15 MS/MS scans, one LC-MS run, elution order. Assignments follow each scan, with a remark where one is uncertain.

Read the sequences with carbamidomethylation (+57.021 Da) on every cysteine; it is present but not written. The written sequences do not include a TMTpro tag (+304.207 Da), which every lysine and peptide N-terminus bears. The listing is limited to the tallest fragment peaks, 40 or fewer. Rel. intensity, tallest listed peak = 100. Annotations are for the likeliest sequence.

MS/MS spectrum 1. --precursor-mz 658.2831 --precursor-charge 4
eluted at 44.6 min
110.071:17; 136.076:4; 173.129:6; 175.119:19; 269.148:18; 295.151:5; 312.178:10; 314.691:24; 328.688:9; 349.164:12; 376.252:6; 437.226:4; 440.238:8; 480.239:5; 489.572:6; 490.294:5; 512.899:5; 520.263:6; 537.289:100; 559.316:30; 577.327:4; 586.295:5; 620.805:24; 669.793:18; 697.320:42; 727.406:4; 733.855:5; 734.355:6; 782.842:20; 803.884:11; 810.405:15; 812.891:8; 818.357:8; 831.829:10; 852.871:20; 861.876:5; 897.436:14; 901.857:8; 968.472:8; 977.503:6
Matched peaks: 110.071: immonium H, 136.076: immonium Y, 175.119: y1, 269.148: y4++, 295.151: y2-NH3, 312.178: y2, 349.164: y5++, 376.252: b1, 440.238: y3, 490.294: b3, 520.263: y4-NH3, 537.289: y4, 559.316: b4-H3PO4, 586.295: b10-H3PO4++, 669.793: b11-H3PO4++, 697.320: y5, 727.406: b6-H3PO4, 782.842: b13-H3PO4++, 810.405: y6, 818.357: b14-H3PO4++, 831.829: b13++, 861.876: b15-H3PO4++, 897.436: y7, 901.857: b15-H2O++, 968.472: y8, 977.503: b8-H3PO4
Top hit: AGGS[Phospho]PASYHGS[Phospho]PEASLCPQHR
Assignment confidence: 0.80
Next best: AGGSPAS[Phospho]YHGS[Phospho]PEASLCPQHR, probability 0.20

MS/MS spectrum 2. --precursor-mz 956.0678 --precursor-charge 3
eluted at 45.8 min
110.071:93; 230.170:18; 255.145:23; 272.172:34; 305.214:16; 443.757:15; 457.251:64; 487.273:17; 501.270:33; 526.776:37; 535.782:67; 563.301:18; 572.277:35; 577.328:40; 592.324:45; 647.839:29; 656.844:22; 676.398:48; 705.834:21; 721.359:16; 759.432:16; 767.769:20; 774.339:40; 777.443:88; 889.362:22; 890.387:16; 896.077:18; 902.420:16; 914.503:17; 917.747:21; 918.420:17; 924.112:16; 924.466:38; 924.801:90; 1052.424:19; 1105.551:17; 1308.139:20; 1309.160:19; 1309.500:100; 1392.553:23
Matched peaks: 110.071: immonium H, 255.145: y2-NH3, 272.172: y2, 305.214: intact tag, 457.251: y4, 501.270: b7++, 535.782: b8-H3PO4++, 572.277: y5, 577.328: b3, 592.324: b9-H3PO4++, 656.844: b10-H3PO4++, 676.398: b4, 705.834: b10++, 759.432: b5-H2O, 774.339: y7, 777.443: b5, 889.362: y8, 914.503: b6, 1052.424: y9, 1309.500: y11, 1392.553: y12-CH4SO
Top hit: GSQVTHSS[Phospho]LEM[Oxidation]PCYDSDDANPR
Assignment confidence: 0.90
Next best: GSQVTHS[Phospho]SLEM[Oxidation]PCYDSDDANPR, probability 0.05

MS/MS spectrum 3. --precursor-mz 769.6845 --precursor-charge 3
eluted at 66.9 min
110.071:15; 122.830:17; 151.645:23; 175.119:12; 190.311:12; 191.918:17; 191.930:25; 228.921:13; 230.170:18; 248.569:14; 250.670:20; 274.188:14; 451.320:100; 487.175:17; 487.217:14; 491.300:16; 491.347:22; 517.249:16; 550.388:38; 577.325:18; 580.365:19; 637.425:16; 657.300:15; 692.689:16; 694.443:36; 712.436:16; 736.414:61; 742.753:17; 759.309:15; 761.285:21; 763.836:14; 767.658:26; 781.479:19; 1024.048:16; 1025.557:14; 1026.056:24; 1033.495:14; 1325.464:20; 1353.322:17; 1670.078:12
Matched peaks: 451.320: y1, 550.388: y2, 577.325: b3, 637.425: y3, 694.443: y4, 781.479: y5, 1033.495: b8-H3PO4
Top hit: TGNES[Phospho]GSNLS[Phospho]DSGSVK
Assignment confidence: 0.60
Next best: TGNESGS[Phospho]NLS[Phospho]DSGSVK, probability 0.25

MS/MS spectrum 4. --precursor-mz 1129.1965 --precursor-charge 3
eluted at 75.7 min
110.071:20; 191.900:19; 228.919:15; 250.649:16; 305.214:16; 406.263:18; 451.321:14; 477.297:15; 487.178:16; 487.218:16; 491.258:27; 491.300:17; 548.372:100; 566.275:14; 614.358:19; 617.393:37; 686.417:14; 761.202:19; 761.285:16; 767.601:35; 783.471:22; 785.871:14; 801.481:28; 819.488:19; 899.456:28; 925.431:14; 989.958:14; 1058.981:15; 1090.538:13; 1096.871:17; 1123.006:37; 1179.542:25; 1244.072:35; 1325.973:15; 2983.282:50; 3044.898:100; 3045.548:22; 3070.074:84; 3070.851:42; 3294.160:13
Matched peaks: 110.071: immonium H, 305.214: intact tag, 406.263: b1, 451.321: y1, 477.297: b2, 548.372: y2, 614.358: b3, 617.393: y3-H3PO4, 785.871: b12-H2O++, 801.481: y5-H3PO4, 899.456: y5, 925.431: b14++, 989.958: b15++, 1123.006: b17++, 1179.542: b18++, 1244.072: b19++
Top hit: TAHNSEADLEESFNEHELEPSS[Phospho]PK
Assignment confidence: 0.90
Next best: n/a

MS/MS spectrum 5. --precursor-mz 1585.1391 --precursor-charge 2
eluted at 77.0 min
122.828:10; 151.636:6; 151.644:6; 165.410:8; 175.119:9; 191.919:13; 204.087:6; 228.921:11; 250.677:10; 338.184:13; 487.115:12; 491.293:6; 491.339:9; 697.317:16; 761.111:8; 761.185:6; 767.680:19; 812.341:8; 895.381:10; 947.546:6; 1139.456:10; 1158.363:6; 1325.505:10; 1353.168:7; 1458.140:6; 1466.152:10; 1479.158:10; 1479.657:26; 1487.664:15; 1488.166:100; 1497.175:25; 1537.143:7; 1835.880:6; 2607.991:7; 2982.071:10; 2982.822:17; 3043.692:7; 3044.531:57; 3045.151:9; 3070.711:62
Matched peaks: 175.119: y1, 338.184: y2, 697.317: y5, 812.341: y6, 895.381: y7-H3PO4, 947.546: b7, 1139.456: y9-H3PO4
Top hit: GLMAGGRPEGQYS[Phospho]EDEDT[Phospho]DTEEYR
Assignment confidence: 0.60
Next best: GLMAGGRPEGQY[Phospho]SEDEDT[Phospho]DTEEYR, probability 0.30

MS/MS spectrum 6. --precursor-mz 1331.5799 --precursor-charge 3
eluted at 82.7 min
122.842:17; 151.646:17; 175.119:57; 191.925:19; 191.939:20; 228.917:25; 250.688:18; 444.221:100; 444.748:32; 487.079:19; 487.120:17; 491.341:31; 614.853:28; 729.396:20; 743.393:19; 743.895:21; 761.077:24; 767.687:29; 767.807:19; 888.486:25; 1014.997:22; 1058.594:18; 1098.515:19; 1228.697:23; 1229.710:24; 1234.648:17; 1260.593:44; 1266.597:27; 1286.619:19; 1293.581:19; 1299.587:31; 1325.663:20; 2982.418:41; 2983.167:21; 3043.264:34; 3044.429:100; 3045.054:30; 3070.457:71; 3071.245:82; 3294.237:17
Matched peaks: 175.119: y1, 444.221: y4, 444.748: b6++, 614.853: b10++, 743.393: b12++, 743.895: b12++ M+1, 888.486: b6, 1058.594: b8, 1098.515: y12-H3PO4, 1228.697: b10, 1229.710: b10 M+1
Top hit: SAGRPDAVGLPCPGGSEDTAS[Phospho]DVSEPSGSAVSS[Phospho]PGDR
Assignment confidence: 0.10
Next best: SAGRPDAVGLPCPGGS[Phospho]EDTASDVSEPSGSAVSS[Phospho]PGDR, probability 0.10; SAGRPDAVGLPCPGGSEDTASDVS[Phospho]EPSGSAVSS[Phospho]PGDR, probability 0.10; SAGRPDAVGLPCPGGSEDT[Phospho]ASDVSEPSGSAVSS[Phospho]PGDR, probability 0.05

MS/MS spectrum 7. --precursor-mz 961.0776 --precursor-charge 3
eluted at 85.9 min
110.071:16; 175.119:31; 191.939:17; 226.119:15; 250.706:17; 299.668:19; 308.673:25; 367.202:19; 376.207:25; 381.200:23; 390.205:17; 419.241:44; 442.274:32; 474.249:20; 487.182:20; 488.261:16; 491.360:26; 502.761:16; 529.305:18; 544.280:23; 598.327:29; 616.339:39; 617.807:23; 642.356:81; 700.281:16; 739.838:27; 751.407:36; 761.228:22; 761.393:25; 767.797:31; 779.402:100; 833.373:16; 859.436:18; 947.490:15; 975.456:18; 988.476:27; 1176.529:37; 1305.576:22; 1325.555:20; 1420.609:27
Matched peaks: 110.071: immonium H, 175.119: y1, 226.119: internal PAG, 299.668: b3-H2O++, 308.673: b3++, 381.200: b4-H2O++, 390.205: b4++, 419.241: y3, 442.274: b1, 474.249: b6++, 488.261: y4-H3PO4, 502.761: b7++, 529.305: b2, 544.280: b8-H2O++, 598.327: b3-H2O, 616.339: b3, 617.807: b9++, 739.838: b11++, 751.407: a4, 761.393: b4-H2O, 779.402: b4, 859.436: y7-H3PO4, 947.490: b6, 988.476: y8-H3PO4, 1176.529: y10-H3PO4, 1305.576: y11-H3PO4, 1420.609: y12-H3PO4
Top hit: HSSYPAGTEEDEGMEEELS[Phospho]PFR
Assignment confidence: 0.99
Next best: n/a

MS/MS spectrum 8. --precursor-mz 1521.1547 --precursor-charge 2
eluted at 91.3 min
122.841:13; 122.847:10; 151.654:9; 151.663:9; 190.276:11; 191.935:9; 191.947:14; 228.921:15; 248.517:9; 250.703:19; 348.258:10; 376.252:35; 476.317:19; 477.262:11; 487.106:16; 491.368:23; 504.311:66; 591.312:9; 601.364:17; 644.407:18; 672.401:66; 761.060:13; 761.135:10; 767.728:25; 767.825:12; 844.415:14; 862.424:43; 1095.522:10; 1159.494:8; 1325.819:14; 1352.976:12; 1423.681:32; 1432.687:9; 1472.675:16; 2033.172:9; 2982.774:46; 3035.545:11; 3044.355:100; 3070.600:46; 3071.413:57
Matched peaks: 348.258: a1, 376.252: b1, 476.317: a2, 504.311: b2, 591.312: y5, 601.364: b3, 644.407: a4, 672.401: b4, 844.415: y8-H2O, 862.424: y8
Top hit: AQPAPPELNS[Phospho]ESEDYS[Phospho]PSSSETVR
Assignment confidence: 0.35
Next best: AQPAPPELNSES[Phospho]EDYS[Phospho]PSSSETVR, probability 0.20; AQPAPPELNSESEDY[Phospho]S[Phospho]PSSSETVR, probability 0.15

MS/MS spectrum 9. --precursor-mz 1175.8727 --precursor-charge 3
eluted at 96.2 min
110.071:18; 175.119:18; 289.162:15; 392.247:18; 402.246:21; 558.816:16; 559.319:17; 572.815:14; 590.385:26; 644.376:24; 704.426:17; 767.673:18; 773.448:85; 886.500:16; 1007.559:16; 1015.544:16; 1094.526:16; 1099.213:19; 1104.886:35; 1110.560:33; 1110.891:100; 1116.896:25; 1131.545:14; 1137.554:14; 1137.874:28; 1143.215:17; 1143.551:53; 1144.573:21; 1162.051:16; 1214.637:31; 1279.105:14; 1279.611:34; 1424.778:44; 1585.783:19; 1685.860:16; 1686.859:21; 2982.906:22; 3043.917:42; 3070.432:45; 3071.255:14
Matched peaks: 110.071: immonium H, 175.119: y1, 289.162: y2, 392.247: b1, 402.246: y3, 572.815: b8-H3PO4++, 590.385: b3, 644.376: y5, 704.426: b4, 773.448: b5-H3PO4, 886.500: y7, 1007.559: b7-H3PO4, 1015.544: y8, 1143.215: parent-H3PO4+++, 1143.551: parent-H3PO4+++ M+1, 1162.051: y20-H3PO4++, 1214.637: y10, 1279.105: y22-H3PO4++, 1279.611: y22-H3PO4++ M+1, 1424.778: y12, 1685.860: y14, 1686.859: y14 M+1
Top hit: SVVNS[Phospho]PHHS[Phospho]TQSDTCPLAQEEILEINR
Assignment confidence: 0.45
Next best: SVVNS[Phospho]PHHSTQS[Phospho]DTCPLAQEEILEINR, probability 0.35; SVVNS[Phospho]PHHST[Phospho]QSDTCPLAQEEILEINR, probability 0.15

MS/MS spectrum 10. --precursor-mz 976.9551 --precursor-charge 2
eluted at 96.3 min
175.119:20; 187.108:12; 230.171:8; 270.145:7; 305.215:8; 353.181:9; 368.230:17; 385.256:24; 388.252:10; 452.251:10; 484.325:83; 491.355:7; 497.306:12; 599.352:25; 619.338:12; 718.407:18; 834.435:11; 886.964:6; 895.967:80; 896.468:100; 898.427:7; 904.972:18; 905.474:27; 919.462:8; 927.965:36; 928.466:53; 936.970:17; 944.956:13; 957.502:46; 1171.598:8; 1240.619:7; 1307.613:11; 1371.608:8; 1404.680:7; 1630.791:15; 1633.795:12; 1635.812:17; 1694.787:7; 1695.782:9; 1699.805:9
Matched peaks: 175.119: y1, 305.215: intact tag, 368.230: y3-NH3, 385.256: y3, 452.251: b1, 484.325: y4, 599.352: y5, 898.427: b5-H3PO4, 927.965: parent-H3PO4++, 928.466: parent-H3PO4++ M+1, 944.956: parent-CH4SO++, 957.502: y9, 1171.598: y11, 1240.619: y12-H3PO4, 1371.608: b10-H3PO4
Top hit: M[Oxidation]YS[Phospho]VDGVSDDVPIR
Assignment confidence: 0.99
Next best: n/a

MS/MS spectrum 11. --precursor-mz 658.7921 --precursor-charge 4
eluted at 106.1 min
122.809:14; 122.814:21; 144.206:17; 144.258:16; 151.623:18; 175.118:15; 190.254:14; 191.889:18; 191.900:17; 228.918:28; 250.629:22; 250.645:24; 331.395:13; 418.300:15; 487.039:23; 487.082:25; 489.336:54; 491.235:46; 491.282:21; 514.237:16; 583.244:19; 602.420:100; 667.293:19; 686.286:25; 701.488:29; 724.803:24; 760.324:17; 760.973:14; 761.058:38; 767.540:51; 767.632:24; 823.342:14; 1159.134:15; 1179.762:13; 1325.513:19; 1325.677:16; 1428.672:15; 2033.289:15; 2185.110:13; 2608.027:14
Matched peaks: 175.118: y1, 418.300: b1, 489.336: b2, 514.237: y4, 583.244: y11-H3PO4++, 602.420: b3, 686.286: y6, 701.488: b4, 823.342: y7
Top hit: LALVTDADS[Phospho]VAS[Phospho]AMHGDSHDR
Assignment confidence: 0.55
Next best: LALVT[Phospho]DADSVAS[Phospho]AMHGDSHDR, probability 0.35

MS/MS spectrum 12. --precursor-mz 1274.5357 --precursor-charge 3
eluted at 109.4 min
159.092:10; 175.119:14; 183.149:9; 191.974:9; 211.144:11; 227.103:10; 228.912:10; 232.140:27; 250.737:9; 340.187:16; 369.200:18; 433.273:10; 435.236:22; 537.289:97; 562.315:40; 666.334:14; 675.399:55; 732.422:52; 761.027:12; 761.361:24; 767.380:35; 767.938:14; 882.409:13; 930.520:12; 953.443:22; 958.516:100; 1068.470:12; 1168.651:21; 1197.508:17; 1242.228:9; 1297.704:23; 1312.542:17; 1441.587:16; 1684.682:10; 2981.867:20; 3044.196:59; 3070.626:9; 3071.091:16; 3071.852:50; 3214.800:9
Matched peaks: 159.092: immonium W, 175.119: y1, 183.149: internal PL-CO, 211.144: internal PL, 227.103: internal PE, 232.140: y2, 340.187: internal EPL, 369.200: y3, 433.273: b2, 537.289: y5, 562.315: b3, 666.334: y6, 675.399: b4, 732.422: b5, 767.380: y7, 882.409: y8, 930.520: a7, 953.443: y9, 958.516: b7, 1068.470: y10, 1168.651: b9, 1197.508: y11, 1297.704: b10, 1312.542: y12, 1441.587: y13, 1684.682: y15
Top hit: GAELGPEPLELS[Phospho]DSGDDAGWEDEDADTEPAHGR
Assignment confidence: 0.50
Next best: GAELGPEPLELSDS[Phospho]GDDAGWEDEDADTEPAHGR, probability 0.40

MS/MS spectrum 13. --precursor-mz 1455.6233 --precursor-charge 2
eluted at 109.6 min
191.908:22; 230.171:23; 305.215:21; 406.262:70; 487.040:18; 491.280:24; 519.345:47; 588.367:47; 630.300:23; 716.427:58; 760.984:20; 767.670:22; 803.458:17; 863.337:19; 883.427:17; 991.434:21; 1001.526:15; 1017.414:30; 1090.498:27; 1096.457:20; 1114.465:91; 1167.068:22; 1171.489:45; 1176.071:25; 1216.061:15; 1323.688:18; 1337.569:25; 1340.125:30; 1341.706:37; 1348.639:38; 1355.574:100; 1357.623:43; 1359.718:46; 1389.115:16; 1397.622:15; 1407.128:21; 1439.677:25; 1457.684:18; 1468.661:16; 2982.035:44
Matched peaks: 305.215: intact tag, 406.262: b1, 519.345: b2, 588.367: b3-H3PO4, 716.427: b4-H3PO4, 803.458: b5-H3PO4, 863.337: y7, 883.427: b5-H2O, 1017.414: y9, 1096.457: y10-H2O, 1114.465: y10, 1171.489: y11, 1337.569: y13-H2O, 1355.574: y13, 1457.684: b11-H3PO4, 1468.661: y14
Top hit: TLS[Phospho]QSSES[Phospho]GTLPSGPPGHTMEVSC
Assignment confidence: 0.35
Next best: TLS[Phospho]QSSESGT[Phospho]LPSGPPGHTMEVSC, probability 0.25; TLS[Phospho]QSS[Phospho]ESGTLPSGPPGHTMEVSC, probability 0.25

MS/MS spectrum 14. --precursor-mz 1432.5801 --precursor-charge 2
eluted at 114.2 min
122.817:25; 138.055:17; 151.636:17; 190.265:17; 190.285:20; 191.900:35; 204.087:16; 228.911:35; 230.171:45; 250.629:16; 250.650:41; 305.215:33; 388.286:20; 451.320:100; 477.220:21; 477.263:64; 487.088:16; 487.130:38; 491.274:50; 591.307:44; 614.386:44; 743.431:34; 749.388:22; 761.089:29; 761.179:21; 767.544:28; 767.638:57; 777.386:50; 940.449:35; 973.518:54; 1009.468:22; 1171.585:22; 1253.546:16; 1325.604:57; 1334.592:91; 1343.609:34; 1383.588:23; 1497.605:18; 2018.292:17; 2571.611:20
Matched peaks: 305.215: intact tag, 451.320: y1, 477.263: b2, 591.307: b3, 614.386: y2, 743.431: y3, 749.388: a4, 777.386: b4, 940.449: b5, 973.518: y5, 1009.468: b6-H3PO4, 1171.585: y7-H3PO4, 1253.546: b8-H3PO4, 1383.588: parent-H3PO4++, 1497.605: b10-H3PO4
Top hit: GDNWYS[Phospho]EDEDT[Phospho]DTEEYK
Assignment confidence: 0.98
Next best: n/a

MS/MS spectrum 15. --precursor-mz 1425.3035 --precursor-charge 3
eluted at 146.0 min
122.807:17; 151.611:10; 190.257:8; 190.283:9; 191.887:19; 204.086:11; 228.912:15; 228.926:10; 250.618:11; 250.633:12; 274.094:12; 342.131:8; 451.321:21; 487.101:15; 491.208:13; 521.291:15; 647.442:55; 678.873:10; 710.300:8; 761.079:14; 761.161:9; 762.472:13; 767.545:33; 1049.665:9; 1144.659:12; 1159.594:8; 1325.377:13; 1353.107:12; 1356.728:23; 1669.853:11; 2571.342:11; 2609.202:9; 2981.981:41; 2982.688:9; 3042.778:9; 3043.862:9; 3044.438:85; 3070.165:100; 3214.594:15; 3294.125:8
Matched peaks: 342.131: internal PED, 451.321: y1, 521.291: b2, 647.442: y3, 678.873: y10++, 762.472: y4, 1144.659: y8, 1356.728: y10
Top hit: TDPACLET[Phospho]GQDSEDDSGEPEDWVPDPVDADPVK
Assignment confidence: 0.20
Next best: TDPACLETGQDS[Phospho]EDDSGEPEDWVPDPVDADPVK, probability 0.20; TDPACLETGQDSEDDS[Phospho]GEPEDWVPDPVDADPVK, probability 0.15

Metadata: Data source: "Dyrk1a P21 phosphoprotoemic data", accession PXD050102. This one is from Mus musculus. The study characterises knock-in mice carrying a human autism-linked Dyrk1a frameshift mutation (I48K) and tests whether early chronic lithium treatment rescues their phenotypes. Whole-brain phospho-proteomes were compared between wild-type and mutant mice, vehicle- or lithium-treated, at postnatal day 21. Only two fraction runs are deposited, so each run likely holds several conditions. The sample: material: whole brain; time: postnatal day 21; extract: phosphopeptide immunoaffinity enrichment. Proteins were proteolysed with trypsin. For these measurements the instrument was Orbitrap Fusion and fragmentation was done by HCD.